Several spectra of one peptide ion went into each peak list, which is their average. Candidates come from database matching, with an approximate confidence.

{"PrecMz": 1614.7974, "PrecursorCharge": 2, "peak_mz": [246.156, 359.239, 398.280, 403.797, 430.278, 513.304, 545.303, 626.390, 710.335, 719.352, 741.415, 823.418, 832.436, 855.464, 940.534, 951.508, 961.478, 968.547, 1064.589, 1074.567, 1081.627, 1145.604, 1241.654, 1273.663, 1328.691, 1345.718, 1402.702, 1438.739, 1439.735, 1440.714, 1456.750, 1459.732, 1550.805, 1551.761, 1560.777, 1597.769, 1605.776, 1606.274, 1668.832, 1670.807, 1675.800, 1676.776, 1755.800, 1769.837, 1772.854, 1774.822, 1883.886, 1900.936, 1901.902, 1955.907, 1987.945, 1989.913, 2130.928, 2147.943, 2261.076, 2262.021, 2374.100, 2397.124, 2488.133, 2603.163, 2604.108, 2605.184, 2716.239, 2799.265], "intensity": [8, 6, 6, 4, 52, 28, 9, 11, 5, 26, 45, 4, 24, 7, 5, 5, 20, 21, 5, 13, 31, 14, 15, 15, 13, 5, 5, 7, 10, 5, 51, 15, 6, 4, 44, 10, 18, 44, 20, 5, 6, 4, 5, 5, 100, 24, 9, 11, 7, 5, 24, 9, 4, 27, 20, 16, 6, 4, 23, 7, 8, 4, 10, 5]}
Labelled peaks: y2 +AR (246.16); y3 +L (359.24); y4 +A (430.28); y5 +D (545.30); y6 +C[Propionamide] (719.35); y7 +I (832.44); y8 +E (961.48); y9 +L (1074.57); y10 +A (1145.60); y11 +Q (1273.66); y12 +E (1402.70); y13 +G (1459.73); y14 +T (1560.78); y15 +D (1675.80); y16 +P (1772.85); y17 +Q (1900.94); y18 +S (1987.95); y19 +C[Carbamidomethyl] (2147.94); y20 +L (2261.08); y21 +L (2374.10); y22 +N (2488.13); y23 +D (2603.16); y24 +I (2716.24); b4 (398.28); b5 +D (513.30); b6 +I (626.39); b7 +D (741.42); b8 +N (855.46); b9 +L (968.55); b10 +L (1081.63); b11 +C[Carbamidomethyl] (1241.65); b12 +S (1328.69); b13 +Q (1456.75); b15 +PD (1668.83); b16 +T (1769.84); b18 +GE (1955.91); b22 (2397.12); b25 +IC[Propionamide]D (2799.27); y16-NH3 (1755.80); y17-NH3 (1883.89); y19-NH3 (2130.93); b9-NH3 (951.51); b10-NH3 (1064.59); b13-H2O (1438.74); b13-NH3 (1439.74); p-H2O 2+ (1605.78); p-NH3 2+ (1606.27); y15 M+1 (1676.78)
Possible peptides:
1. KLGVDIDNLLC[Carbamidomethyl]SQPDTGEQALEIC[Propionamide]DALAR: very high, 99%
Modified residues: carbamidomethylation on C11 and propionamide on C24; Formula: C135H226N38O49S2; Theoretical neutral mass: 3227.5802 Da; Intensity explained: 88%; Organism: Escherichia coli

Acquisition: This sample is of Escherichia coli origin. Fragmented using HCD.